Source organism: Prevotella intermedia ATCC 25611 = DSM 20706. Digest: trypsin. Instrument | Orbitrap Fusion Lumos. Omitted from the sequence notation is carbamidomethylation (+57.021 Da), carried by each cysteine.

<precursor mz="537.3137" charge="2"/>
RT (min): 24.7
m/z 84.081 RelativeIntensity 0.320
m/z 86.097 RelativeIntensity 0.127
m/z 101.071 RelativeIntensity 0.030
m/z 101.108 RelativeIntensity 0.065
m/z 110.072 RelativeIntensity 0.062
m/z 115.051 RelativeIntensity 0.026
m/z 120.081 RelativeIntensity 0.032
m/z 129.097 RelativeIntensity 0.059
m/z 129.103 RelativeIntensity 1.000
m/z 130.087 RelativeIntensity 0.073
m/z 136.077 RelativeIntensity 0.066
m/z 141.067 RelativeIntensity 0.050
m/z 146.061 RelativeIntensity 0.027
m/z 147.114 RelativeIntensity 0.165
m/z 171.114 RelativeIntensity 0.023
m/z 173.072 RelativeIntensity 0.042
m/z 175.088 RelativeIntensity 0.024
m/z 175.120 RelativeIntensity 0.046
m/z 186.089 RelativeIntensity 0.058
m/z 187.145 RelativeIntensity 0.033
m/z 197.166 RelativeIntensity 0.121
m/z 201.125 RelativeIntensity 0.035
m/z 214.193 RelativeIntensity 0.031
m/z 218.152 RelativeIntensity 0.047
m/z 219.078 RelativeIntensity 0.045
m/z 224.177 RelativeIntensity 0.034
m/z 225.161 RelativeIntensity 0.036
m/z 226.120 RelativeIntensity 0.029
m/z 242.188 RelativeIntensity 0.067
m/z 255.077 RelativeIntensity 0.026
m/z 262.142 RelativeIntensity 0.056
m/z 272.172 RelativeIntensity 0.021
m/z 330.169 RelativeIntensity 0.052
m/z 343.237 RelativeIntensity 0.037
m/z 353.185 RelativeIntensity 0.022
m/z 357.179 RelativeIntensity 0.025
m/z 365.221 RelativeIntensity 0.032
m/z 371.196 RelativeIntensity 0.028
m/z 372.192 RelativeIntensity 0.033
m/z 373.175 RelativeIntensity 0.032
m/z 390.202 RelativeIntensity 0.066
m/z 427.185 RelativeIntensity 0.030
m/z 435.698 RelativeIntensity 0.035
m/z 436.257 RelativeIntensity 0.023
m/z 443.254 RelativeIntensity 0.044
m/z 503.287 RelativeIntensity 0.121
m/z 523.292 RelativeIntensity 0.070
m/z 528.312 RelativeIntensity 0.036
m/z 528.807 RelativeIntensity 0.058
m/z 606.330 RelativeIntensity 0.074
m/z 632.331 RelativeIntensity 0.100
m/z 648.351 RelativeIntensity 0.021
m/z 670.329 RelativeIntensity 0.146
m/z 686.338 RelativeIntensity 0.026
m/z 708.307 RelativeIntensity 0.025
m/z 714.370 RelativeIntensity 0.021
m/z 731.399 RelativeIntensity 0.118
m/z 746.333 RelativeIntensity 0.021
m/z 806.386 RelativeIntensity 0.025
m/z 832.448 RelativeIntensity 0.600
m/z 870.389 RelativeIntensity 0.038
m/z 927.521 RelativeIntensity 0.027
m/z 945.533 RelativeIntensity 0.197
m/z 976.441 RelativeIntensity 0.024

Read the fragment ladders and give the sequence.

The neutral mass of the precursor (m/z 537.3137, 2+) is 1072.613 Da.

Reading from the C-terminal end, the y series starts at water plus a proton (19.018):
y1 147.114: +128.096 = K
y2 262.142: +115.028 = D
y3 390.202: +128.060 = Q
y4 503.287: +113.085 = L/I
y5 632.331: +129.044 = E
y6 731.399: +99.068 = V
y7 832.448: +101.049 = T
y8 945.533: +113.085 = L/I
Step from the final y ion to the whole peptide (MH+): 128.09 = K

The b-ion series, read from the N-terminus, with a start of 1.007 (one proton):
b2 242.188: +241.181 = a gap consistent with K + L/I
b3 343.237: +101.049 = T
b 927.521: +584.284 = an unresolved gap
Between the last b ion and the whole peptide (MH+ - H2O): 128.09 = K

We match the spectrum to KITVELQDK, calculated mass 1072.613 Da. Note that the steps do not separate L from I.

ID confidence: 0.99
Peak annotations: 129.103 y1-H2O | 832.448 y7 | 84.081 immonium K-NH3 | 945.533 y8 | 147.114 y1 | 86.097 immonium L/I | 503.287 y4 | 731.399 y6 | 632.331 y5 | 130.087 y1-NH3 | 242.188 b2 | 390.202 y3 | 101.108 a1 | 528.807 parent-NH3²⁺ | 262.142 y2 | 330.169 internal TVE | 443.254 internal ITVE | 343.237 b3 | 225.161 b2-NH3 | 528.312 parent-H2O²⁺ | 201.125 internal TV | 224.177 b2-H2O | 372.192 y3-H2O | 373.175 y3-NH3 | 214.193 a2 | 101.071 immonium Q | 371.196 internal ELQ | 927.521 b8 | 357.179 internal LQD | 353.185 internal ELQ-H2O | 714.370 y6-NH3